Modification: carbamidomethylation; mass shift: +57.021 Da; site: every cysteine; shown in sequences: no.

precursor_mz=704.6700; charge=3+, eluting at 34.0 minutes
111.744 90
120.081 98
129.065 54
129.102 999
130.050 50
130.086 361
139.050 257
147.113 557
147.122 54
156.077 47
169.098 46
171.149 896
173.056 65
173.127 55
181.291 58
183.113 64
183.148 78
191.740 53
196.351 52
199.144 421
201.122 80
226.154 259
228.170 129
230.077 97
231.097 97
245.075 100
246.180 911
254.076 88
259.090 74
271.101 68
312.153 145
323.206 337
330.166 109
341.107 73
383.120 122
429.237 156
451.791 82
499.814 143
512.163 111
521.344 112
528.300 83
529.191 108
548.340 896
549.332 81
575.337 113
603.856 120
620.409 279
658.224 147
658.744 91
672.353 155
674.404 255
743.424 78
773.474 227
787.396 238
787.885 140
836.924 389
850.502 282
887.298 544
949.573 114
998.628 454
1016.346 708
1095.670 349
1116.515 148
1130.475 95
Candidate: (+42.01)-GGDEEENDEPPKVVVTEVK
Chance of being right: 90%
Alternative assignments: none
PTMs: acetylation on the N-terminus | Bonds covered: 7 of 18 | From protein: Nuclear pore complex protein Nup50 (NUP50, Q9UKX7) | Protein positions: 335-353 | Organism: Homo sapiens | Precursor neutral mass: 2110.988 Da
Peaks accounted for: {"a2": 129.07, "y1-H2O": 129.10, "y1-NH3": 130.09, "b2-H2O": 139.05, "y1": 147.11, "y2-H2O": 228.17, "y2": 246.18, "b3-H2O": 254.08, "internal VTE-H2O": 312.15, "internal PPK": 323.21, "internal VTE": 330.17, "b4-H2O": 383.12, "y9(2+)": 499.81, "b5-H2O": 512.16, "internal PPKVV": 521.34, "y10(2+)": 548.34, "y5": 575.34, "y11-H2O(2+)": 603.86, "internal PPKVVV": 620.41, "y6": 674.40, "y7": 773.47, "y9": 998.63, "y10": 1095.67}

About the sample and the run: Derived from Homo sapiens. Protease for the digest: trypsin. How were the ions fragmented? By HCD.